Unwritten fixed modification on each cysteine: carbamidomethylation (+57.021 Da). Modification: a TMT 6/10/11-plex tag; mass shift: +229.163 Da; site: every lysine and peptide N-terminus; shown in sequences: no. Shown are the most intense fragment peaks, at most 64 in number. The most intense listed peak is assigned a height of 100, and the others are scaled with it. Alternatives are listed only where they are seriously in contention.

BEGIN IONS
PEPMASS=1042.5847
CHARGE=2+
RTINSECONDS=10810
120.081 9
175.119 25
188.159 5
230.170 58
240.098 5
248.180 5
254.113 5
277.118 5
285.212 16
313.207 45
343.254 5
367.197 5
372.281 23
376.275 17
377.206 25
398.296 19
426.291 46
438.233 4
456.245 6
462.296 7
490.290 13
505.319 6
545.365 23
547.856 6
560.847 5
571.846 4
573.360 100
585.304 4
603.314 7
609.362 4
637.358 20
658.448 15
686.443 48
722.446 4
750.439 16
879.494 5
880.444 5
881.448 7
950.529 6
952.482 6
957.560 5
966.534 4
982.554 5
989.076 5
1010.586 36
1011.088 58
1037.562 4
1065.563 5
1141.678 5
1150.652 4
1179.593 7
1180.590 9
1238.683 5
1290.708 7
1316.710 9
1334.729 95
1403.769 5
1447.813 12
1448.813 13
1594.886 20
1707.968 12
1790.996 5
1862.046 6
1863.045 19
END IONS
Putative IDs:
1) M[+15.9949]IFIPSSIAFLTTLER	0.99
Formula: C94[13C]4H159N20[15N]O26S; Monoisotopic mass: 2083.1590 Da; Precursor mass error: -2.0 ppm; Share of listed intensity explained: 67%; Backbone bonds with an ion: 8 of 15; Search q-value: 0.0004; Residues whose order the peaks leave open: P5-S6, S7-I8, F10-E15
Fragment ions: 573.36 [b(3)-CH4SO] | 1334.73 [y(12)] | 230.17 [tag ion] | 1011.09 [p-CH4SO++ 13C] | 686.44 [b(4)-CH4SO] | 426.29 [b(2)-CH4SO] | 1010.59 [p-CH4SO++] | 175.12 [y(1)] | 377.21 [b(1)] | 637.36 [b(3)] | 1594.89 [y(14)] | 750.44 [b(4)] | 490.29 [b(2)] | 1448.81 [y(13) 13C] | 1707.97 [y(15)] | 1447.81 [y(13)] | 1316.71 [y(12)-H2O] | 120.08 [imm(F)] | 462.30 [a(2)] | 603.31 [int. PSSIAF] | 456.25 [int. PSSIA] | 950.53 [y(8)] | 957.56 [b(7)-CH4SO] | 1141.68 [b(9)-CH4SO] | 879.49 [y(7)] | 609.36 [a(3)] | 722.45 [a(4)] | 1150.65 [y(10)]

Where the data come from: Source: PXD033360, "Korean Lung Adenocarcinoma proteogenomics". The sample was obtained from Homo sapiens. Sample conditions: material: lung tissue; clinical group: never-smoker lung adenocarcinoma without EGFR or ALK alteration; extract: tryptic peptides, high-pH reversed-phase fraction, global proteome; fraction: 11. For digestion, trypsin was used. Fragmentation was carried out by HCD, with Q Exactive as the instrument.